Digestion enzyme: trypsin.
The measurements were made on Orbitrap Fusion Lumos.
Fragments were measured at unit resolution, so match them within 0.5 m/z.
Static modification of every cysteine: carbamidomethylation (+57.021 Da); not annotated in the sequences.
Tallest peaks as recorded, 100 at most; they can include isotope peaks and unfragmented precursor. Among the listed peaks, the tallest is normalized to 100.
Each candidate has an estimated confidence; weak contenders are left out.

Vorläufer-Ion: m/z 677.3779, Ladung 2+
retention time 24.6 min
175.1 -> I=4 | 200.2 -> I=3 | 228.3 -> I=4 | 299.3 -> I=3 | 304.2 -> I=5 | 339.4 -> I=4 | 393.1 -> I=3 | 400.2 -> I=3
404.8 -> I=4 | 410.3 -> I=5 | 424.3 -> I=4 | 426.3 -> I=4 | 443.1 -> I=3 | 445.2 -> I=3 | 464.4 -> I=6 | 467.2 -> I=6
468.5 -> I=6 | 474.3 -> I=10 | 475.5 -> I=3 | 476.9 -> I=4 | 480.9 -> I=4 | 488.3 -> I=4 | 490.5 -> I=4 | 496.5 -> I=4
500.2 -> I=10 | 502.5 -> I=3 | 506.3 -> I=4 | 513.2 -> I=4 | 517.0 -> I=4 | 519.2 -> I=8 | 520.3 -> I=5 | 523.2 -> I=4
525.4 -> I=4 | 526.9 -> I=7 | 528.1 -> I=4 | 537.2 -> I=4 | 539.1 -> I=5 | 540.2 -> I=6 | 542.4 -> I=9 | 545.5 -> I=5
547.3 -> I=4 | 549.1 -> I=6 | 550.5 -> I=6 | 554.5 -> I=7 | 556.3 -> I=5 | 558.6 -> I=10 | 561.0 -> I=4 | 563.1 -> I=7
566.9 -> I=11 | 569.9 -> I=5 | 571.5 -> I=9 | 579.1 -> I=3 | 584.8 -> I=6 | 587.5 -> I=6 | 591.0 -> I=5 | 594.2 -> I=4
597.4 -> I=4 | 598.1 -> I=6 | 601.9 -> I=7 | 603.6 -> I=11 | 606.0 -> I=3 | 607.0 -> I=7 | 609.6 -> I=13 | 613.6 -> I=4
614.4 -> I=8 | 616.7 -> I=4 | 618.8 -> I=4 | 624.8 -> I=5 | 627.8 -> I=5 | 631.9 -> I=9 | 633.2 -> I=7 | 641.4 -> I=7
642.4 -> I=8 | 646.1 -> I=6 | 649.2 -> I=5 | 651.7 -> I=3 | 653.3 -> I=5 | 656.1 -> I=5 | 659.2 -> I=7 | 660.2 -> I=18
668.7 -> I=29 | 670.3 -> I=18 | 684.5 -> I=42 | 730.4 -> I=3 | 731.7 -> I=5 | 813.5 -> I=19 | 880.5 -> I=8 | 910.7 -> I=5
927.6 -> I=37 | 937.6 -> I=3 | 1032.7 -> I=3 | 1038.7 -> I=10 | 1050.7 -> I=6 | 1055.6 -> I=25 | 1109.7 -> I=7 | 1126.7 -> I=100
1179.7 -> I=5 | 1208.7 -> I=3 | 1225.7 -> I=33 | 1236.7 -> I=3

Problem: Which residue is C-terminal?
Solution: Arginine [R].

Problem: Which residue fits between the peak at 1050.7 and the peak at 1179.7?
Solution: A residue mass of 129.0, that of glutamate (E), matches the observed gap of 129.0.

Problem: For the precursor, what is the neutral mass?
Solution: From (m/z − 1.00728) × 2 we get 1352.741 Da.

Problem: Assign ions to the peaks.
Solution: {"175.1": "y(1)", "200.2": "a(2)", "228.3": "b(2)", "299.3": "b(3)", "304.2": "y(2)", "410.3": "b(4)-NH3", "474.3": "y(4)", "587.5": "y(5)", "642.4": "a(6)", "668.7": "prec-H2O 2+", "670.3": "b(6)", "684.5": "y(6)", "813.5": "y(7)", "880.5": "b(8)", "927.6": "y(8)", "937.6": "b(9)", "1032.7": "b(10)-H2O", "1038.7": "y(9)-NH3", "1050.7": "b(10)", "1055.6": "y(9)", "1126.7": "y(10)", "1179.7": "b(11)", "1208.7": "y(11)-NH3", "1225.7": "y(11)"}

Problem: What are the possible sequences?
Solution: KVAQNEPIGIER
Chance of being right: 0.99